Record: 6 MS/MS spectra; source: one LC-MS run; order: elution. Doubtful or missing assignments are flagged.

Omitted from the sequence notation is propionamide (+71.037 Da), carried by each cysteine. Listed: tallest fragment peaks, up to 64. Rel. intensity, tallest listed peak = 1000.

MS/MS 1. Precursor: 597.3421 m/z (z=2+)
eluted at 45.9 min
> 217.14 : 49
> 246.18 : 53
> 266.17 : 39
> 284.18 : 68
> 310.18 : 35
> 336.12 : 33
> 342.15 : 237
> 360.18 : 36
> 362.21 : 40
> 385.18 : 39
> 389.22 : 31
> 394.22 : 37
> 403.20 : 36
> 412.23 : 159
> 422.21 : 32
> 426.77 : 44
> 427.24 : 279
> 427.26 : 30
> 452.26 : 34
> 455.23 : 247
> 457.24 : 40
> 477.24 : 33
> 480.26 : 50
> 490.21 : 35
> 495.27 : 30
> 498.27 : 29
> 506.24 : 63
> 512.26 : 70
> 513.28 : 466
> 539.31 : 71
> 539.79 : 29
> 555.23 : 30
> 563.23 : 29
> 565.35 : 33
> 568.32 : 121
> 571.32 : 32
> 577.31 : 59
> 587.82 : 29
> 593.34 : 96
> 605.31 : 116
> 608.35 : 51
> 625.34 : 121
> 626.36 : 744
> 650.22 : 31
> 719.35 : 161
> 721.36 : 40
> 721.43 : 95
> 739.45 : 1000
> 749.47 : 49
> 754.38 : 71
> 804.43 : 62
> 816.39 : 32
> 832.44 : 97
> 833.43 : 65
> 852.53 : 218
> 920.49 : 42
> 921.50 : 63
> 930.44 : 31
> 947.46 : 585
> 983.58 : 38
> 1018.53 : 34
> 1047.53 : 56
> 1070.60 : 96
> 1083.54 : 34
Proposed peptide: [-18.0106]-EVMILITGAHK
Certainty: 75%
Other candidates: none of these (25%)
Labelled peaks: y7 at 739.45 | y6 at 626.36 | y5 at 513.28 | a4 at 427.24 | b4 at 455.23 | b3 at 342.15 | y8 at 852.53 | y4 at 412.23 | b5 at 568.32 | y7-H2O at 721.43 | y2 at 284.18 | y6-H2O at 608.35 | y8 2+ at 426.77 | y9 at 983.58 | y5-H2O at 495.27

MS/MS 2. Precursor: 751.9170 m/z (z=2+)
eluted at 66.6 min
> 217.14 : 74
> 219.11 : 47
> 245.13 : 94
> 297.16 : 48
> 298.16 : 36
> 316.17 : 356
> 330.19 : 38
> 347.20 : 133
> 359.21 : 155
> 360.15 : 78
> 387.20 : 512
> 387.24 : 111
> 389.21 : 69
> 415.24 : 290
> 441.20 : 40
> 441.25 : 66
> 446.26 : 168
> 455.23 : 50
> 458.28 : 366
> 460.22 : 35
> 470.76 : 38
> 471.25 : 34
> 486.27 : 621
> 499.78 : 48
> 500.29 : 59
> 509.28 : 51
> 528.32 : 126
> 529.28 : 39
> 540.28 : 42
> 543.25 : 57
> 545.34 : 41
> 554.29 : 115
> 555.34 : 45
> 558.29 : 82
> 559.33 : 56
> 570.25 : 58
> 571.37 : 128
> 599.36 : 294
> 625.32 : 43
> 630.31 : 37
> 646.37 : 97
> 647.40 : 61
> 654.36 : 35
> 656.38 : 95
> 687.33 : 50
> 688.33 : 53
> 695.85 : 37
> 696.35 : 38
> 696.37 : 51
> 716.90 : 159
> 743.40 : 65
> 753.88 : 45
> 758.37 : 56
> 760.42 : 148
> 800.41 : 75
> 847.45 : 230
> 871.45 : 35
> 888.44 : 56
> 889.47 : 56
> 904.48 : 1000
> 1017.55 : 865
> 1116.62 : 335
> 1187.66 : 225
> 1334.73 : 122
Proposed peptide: APFAVIGSNTVVEAK
Certainty: 99%
Labelled peaks: y9 at 904.48 | y10 at 1017.55 | b5 at 486.27 | b4 at 387.20 | a5 at 458.28 | b3 at 316.17 | y11 at 1116.62 | b6 at 599.36 | int. PFAV at 415.24 | y8 at 847.45 | y12 at 1187.66 | y4 at 446.26 | a4 at 359.21 | y7 at 760.42 | y3 at 347.20 | a6 at 571.37 | int. PFAVI at 528.32 | y13 at 1334.73 | y6 at 646.37 | b7 at 656.38 | int. PF at 245.13 | int. GSNT at 360.15 | int. PF-CO at 217.14 | b8 at 743.40 | y10 2+ at 509.28 | int. FA at 219.11 | y5 at 545.34 | b3-H2O at 298.16

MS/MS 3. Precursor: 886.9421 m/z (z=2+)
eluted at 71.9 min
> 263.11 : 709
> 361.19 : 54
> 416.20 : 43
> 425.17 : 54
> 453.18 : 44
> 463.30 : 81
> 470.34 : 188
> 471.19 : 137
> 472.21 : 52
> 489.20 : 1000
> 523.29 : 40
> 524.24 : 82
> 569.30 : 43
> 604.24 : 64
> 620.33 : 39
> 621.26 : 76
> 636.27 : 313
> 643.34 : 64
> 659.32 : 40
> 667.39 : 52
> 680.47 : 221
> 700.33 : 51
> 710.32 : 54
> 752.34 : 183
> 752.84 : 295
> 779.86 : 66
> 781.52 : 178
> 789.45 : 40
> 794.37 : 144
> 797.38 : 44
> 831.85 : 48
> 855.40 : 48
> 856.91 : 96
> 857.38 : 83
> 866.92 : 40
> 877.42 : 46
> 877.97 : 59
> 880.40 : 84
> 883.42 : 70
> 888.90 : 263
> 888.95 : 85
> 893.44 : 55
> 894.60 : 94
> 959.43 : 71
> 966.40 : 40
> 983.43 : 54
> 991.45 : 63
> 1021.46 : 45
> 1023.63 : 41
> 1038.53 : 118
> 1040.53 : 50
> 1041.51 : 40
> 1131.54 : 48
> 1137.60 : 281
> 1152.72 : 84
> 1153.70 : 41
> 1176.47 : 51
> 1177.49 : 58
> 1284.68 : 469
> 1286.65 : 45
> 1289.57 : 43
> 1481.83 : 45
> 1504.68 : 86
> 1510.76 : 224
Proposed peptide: ILVHGFQNEVFPEPM[+15.9949]
Certainty: 75%
Other candidates: ILVHGFQNEVFPEP[+15.9949]M (10%); none of these (15%)
Localization is not certain.
Labelled peaks for the first candidate: y4 at 489.20 | y2 at 263.11 | b11 at 1284.68 | y5 at 636.27 | b10 at 1137.60 | b13 at 1510.76 | y4-H2O at 471.19 | b9 at 1038.53 | b4 at 463.30 | b6 at 667.39 | b10 2+ at 569.30

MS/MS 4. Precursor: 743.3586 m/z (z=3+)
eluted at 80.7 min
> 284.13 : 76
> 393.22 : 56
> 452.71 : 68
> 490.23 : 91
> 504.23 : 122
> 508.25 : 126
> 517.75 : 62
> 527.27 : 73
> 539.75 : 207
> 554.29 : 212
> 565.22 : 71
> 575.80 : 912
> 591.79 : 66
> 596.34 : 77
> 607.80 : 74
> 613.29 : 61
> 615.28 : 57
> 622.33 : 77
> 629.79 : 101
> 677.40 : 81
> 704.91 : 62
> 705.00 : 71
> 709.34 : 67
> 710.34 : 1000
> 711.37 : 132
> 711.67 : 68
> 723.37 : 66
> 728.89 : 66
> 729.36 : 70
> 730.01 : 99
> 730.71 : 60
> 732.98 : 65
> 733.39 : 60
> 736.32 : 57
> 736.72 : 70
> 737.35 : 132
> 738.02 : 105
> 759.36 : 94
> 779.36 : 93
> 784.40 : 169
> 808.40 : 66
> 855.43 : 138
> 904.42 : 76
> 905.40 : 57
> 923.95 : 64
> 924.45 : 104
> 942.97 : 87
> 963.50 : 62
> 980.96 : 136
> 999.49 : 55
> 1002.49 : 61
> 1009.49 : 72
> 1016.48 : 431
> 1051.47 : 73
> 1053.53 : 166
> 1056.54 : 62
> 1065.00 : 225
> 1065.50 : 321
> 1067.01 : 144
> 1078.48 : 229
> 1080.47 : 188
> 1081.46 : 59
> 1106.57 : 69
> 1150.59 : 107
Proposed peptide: no peptide assigned

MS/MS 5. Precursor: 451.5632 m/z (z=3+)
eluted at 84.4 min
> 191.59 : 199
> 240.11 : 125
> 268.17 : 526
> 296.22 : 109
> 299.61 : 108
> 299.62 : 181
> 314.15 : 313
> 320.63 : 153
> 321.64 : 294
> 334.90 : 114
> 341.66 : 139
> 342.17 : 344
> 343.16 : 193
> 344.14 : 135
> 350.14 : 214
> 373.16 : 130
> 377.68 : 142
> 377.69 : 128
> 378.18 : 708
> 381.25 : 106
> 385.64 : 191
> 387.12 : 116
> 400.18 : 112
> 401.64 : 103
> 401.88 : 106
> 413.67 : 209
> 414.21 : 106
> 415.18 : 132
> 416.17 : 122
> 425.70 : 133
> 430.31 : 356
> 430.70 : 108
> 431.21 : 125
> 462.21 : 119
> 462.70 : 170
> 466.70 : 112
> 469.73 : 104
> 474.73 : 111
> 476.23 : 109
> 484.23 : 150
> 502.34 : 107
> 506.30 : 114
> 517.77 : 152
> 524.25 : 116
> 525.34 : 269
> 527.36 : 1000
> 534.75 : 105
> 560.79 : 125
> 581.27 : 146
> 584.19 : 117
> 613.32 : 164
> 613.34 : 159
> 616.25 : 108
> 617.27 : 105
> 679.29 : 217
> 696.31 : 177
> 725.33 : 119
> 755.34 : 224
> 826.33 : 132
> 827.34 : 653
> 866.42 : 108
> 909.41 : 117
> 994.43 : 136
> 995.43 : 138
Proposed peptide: unknown

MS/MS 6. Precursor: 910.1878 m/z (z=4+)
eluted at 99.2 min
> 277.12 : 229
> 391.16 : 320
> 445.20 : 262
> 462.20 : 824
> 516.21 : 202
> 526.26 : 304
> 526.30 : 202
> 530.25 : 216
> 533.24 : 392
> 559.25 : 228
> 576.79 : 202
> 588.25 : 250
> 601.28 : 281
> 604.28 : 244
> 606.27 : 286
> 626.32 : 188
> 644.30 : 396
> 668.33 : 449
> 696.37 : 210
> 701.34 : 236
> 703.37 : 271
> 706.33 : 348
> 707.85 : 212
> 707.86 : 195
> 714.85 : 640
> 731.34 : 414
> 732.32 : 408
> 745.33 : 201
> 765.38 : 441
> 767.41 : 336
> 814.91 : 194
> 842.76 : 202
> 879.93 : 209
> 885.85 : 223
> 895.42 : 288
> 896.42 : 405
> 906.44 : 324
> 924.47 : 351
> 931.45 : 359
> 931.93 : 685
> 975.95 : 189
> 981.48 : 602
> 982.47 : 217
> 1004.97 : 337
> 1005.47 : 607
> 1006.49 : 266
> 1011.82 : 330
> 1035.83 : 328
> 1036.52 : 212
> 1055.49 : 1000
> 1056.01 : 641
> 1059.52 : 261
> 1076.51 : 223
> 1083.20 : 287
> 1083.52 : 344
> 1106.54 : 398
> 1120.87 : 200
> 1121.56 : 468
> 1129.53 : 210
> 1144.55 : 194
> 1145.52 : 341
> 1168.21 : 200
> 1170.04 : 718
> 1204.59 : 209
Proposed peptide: FENAAAGNKPEAVEVTFADFDGVLYHISN[+0.9840]PNGDK
Certainty: 35%
Other candidates: FENAAAGNKPEAVEVTFADFDGVLYHISNPN[+0.9840]GDK (30%); none of these (35%)
Localization is not certain.
Labelled peaks for the first candidate: b4 at 462.20 | y21 2+ at 1170.04 | y17 2+ at 931.93 | y19 2+ at 1056.01 | b14 2+ at 714.85 | y18 2+ at 1005.47 | b19 2+ at 981.48 | y14 2+ at 765.38 | y7 at 732.32 | y16 2+ at 896.42 | b5 at 533.24 | b14-NH3 2+ at 706.33 | y10 at 1145.52 | y29 3+ at 1035.83 | b3 at 391.16 | y31 3+ at 1083.20 | y30 3+ at 1059.52 | b6 at 604.28 | b2 at 277.12 | y9 at 982.47 | y5 at 530.25 | y13 2+ at 707.85 | b11 at 1129.53 | b17-NH3 2+ at 879.93 | b5-NH3 at 516.21 | b16 2+ at 814.91

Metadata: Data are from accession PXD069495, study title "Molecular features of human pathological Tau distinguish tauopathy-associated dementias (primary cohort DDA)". The sample comes from Homo sapiens. Protease used: trypsin. Recorded on timsTOF Pro.